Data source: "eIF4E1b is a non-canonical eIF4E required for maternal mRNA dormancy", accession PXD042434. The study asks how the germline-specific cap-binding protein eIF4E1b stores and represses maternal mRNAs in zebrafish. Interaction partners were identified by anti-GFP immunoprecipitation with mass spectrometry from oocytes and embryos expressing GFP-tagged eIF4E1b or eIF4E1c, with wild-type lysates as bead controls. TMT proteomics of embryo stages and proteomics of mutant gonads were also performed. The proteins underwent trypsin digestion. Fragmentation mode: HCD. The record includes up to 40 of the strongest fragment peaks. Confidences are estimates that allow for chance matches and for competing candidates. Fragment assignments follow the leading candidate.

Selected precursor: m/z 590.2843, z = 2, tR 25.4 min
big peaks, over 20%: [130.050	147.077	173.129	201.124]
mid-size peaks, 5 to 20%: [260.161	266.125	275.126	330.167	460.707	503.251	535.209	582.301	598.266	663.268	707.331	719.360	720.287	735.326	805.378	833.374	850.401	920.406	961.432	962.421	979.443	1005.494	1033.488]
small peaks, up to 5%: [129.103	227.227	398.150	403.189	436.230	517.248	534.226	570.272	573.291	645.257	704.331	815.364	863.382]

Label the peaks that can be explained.
y1+ +Q 147.077
y2+ +L 260.161
y5+ +HQG 582.301
y6+ +H 719.360
y7+ +M 850.401
y8+ +E 979.443
b2+ +SI 201.124
b3+ +E 330.167
b5+ +MH 598.266
b6+ +H 735.326
b7+ +Q 863.382
b8+ +G 920.406
b8++ 460.707
b9+ +L 1033.488
b9++ 517.248
y1-NH3+ 130.050
y7-NH3+ 833.374
y8-H2O+ 961.432
y8-NH3+ 962.421
a2+ 173.129
a5+ 570.272
a6+ 707.331
a9+ 1005.494
internal HQ 266.125
internal HH 275.126
internal EMH 398.150
internal HQGL 436.230
internal MHHQ 534.226
internal EMHH 535.209

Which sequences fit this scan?
  SIEMHHQGLQ (prob. 0.99)

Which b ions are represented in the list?
b2, b3, b5, b6, b7, b8 and b9.